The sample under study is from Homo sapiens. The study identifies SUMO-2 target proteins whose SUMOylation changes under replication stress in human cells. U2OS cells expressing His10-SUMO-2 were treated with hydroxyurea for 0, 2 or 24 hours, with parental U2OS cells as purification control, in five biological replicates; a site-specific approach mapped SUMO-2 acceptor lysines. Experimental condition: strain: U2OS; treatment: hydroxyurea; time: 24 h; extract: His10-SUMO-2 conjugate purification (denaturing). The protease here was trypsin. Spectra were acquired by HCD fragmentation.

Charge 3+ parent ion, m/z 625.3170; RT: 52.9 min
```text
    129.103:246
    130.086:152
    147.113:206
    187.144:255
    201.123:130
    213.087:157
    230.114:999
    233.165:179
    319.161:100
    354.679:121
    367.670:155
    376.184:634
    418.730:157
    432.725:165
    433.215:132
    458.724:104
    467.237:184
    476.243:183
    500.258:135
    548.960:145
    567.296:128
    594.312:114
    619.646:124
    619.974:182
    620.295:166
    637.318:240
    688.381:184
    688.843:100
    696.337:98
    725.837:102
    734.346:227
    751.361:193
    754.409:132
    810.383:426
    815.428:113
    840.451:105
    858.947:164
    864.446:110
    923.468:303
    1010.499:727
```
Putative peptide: (carb)-NSVRHNLSLNEC(cam)FIK
Reliability: very high, 99%
Mods: carbamylation on the N-terminus and carbamidomethylation on C12
Molecular formula: C79H128N26O25S
Error: +1.4 ppm
Explained intensity: 65%
Bond coverage: 12 of 14
Neutral mass: 1872.929 Da
Stretches of unproven order: V3-R4, F13-I14
Explained peaks:
y1	147.113
y4	567.296
y5	696.337
y6	810.383
y7	923.468
y8	1010.499
y13++	815.428
y14++	858.947
b4	500.258
b5	637.318
b5++	319.161
b6	751.361
b6++	376.184
b7	864.446
b7++	432.725
b8++	476.243
b12++	734.346
y1-H2O	129.103
y1-NH3	130.086
b5-NH3	620.295
b6-NH3++	367.670
b8-H2O++	467.237
parent-NH3+++	619.646
internal LS	201.123
parent-NH3+++ isotope	619.974